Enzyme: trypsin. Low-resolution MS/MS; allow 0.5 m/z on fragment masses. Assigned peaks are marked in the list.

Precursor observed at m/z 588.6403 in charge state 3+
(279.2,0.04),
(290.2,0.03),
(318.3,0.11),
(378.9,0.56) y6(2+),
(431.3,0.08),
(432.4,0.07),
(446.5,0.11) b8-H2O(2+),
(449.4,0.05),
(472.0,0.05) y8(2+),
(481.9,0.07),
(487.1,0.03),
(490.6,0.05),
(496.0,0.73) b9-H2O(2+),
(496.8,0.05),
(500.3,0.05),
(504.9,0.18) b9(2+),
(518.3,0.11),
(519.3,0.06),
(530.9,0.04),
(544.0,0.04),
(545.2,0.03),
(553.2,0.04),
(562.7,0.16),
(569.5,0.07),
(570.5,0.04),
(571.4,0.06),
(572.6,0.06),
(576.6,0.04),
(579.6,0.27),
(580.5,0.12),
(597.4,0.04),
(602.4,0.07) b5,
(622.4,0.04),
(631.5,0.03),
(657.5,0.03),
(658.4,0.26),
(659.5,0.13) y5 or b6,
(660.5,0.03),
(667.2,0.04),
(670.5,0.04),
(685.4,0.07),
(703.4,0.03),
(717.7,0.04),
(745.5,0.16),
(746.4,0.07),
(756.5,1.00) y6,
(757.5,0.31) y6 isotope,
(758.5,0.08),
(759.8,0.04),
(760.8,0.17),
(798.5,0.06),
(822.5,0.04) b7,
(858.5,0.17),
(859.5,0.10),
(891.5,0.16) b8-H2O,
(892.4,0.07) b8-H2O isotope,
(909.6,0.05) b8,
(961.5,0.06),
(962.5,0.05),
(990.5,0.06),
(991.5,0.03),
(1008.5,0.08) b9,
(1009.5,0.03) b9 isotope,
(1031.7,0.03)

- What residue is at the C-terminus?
  Arginine, symbol R.

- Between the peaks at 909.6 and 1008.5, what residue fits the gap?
  Peak-to-peak difference 98.9; matches valine (V), residue mass 99.1.

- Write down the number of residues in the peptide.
  The peptide is 15 residues long.

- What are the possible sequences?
  INQFVGYSVPNIEQR, confident

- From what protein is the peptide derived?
  Glutamate receptor-interacting protein 1 (CGI_10026499, K1S0N3), residues 1409 to 1423; it is shared, with other genes numbering 1.

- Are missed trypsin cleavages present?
  No missed cleavages.

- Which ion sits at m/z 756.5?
  Ion y6 is the peak at m/z 756.5: the last 6 residues (PNIEQR), charge 1+.

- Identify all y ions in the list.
  y6 and y8.